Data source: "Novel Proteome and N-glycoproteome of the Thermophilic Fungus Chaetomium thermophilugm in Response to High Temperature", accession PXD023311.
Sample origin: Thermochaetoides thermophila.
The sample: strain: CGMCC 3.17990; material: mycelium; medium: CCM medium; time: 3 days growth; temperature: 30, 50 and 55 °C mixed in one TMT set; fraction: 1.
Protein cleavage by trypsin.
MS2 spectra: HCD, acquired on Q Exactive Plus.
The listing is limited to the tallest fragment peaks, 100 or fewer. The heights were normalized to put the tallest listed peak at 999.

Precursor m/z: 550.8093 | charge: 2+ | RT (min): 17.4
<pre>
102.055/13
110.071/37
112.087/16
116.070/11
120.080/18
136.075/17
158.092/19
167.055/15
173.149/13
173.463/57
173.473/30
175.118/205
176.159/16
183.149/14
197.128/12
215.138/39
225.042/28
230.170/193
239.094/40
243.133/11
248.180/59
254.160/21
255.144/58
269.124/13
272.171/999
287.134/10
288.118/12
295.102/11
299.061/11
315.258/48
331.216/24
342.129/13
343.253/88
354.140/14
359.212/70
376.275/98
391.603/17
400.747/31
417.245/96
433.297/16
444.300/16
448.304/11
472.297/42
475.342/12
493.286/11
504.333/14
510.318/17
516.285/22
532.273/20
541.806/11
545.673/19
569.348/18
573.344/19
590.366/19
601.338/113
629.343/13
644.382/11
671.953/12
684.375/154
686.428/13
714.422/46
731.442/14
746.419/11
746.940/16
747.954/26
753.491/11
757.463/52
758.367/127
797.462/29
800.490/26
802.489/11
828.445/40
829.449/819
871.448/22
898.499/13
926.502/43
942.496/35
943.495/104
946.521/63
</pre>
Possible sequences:
#1 [+229.1629]-ELEIDPR: 0.95
Precursor error: -3.3 ppm; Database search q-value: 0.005; Protein: Heterokaryon incompatibility protein HET-C-like protein (CTHT_0006940, G0RYJ7); Protein positions: 161-167
Assigned peaks: 102.055 E immonium | 112.087 R-NH3 immonium | 158.092 y1-NH3 | 175.118 y1 | 215.138 int(LE-CO) | 230.170 tag ion | 243.133 int(LE) | 254.160 y2-H2O | 255.144 y2-NH3 | 272.171 y2 | 331.216 a1 | 359.212 b1 | 444.300 a2 | 472.297 b2 | 541.806 p-H2O 2+ | 573.344 a3 | 601.338 b3 | 686.428 a4 | 714.422 b4 | 829.449 b5 | 926.502 b6